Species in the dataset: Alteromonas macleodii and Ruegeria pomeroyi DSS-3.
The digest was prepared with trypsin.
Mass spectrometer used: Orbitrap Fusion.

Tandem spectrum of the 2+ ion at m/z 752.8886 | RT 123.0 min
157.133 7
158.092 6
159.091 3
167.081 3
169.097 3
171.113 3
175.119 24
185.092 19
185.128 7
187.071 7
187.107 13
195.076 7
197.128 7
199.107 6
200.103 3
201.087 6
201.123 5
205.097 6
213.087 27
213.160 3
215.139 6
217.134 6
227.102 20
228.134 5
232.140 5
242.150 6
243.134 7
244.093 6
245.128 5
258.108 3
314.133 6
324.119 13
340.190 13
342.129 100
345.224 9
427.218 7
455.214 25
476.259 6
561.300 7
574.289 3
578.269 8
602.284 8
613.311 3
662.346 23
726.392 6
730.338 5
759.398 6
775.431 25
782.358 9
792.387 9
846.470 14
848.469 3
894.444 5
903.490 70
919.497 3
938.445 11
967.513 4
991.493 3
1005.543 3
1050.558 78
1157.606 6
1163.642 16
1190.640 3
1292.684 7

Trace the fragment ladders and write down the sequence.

Converting the precursor at m/z 752.8886 (2+) to neutral mass gives 1503.763 Da.

y ladder from the C-terminus, baseline water + proton = 19.018:
y1 175.119: +156.101 = R
y2 232.140: +57.021 = G
y3 345.224: +113.084 = L/I
y5 561.300: +216.076 = possibly D + T, or E + S
y6 662.346: +101.046 = T
y7 775.431: +113.085 = L/I
y8 846.470: +71.039 = A
y9 903.490: +57.020 = G
y10 1050.558: +147.068 = F
y11 1163.642: +113.084 = L/I
y12 1292.684: +129.042 = E
From the last y ion to the intact peptide (MH+): 212.09 = possibly D + P

Beginning at a proton (1.007), read the b ions from the N-terminus:
b2 213.087: +212.080 = possibly D + P
b3 342.129: +129.042 = E
b4 455.214: +113.085 = L/I
b5 602.284: +147.070 = F
b(n) 730.338: +128.054 = possibly Q, or A + G

The steps fix (212.080 Da)ELFGALT(216.076 Da)LGR, where a mass stands for residues that they leave open. Leu and Ile weigh the same, so both are written L.

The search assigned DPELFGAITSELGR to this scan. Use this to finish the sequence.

DP accounts for the 212.080 gap (calc. 212.080).
SE accounts for the 216.076 gap (calc. 216.075).
Total: 1503.757 Da calculated, 1503.763 Da from the precursor.

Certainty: 99%
Peak identities: 342.13 b(3) | 1050.56 y(10) | 903.49 y(9) | 213.09 b(2) | 775.43 y(7) | 455.21 b(4) | 175.12 y(1) | 662.35 y(6) | 227.10 int PE | 185.09 a(2) | 1163.64 y(11) | 846.47 y(8) | 324.12 b(3)-H2O | 345.22 y(3) | 602.28 b(5) | 157.13 int AI-CO | 195.08 b(2)-H2O | 561.30 y(5) | 197.13 int IT-H2O | 185.13 int AI | 1292.68 y(12) | 427.22 a(4) | 243.13 int EL | 199.11 int PE-CO | 314.13 a(3) | 242.15 int GAI | 158.09 y(1)-NH3 | 215.14 int IT | 205.10 int FG | 730.34 b(7) | 232.14 y(2) | 574.29 a(5) | 171.11 int LG